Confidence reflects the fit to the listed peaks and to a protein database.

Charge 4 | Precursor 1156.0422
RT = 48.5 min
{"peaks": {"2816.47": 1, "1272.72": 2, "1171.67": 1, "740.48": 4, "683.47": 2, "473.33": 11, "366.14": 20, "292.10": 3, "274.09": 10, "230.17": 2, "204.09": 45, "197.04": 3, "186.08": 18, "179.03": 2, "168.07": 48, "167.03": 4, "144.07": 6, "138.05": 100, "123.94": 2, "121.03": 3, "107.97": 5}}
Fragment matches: no ion series assigned
Match: unknown

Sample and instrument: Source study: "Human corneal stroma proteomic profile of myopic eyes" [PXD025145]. Source organism: Homo sapiens. Sample conditions: run type: fraction series; material: corneal stroma tissue (surgical lenticule); clinical group: myopia; tmt channels: low myopia (3 pools) and high myopia (3 pools); fraction: fraction 11. Proteins were digested with trypsin. Spectra from Q Exactive, fragmentation method HCD.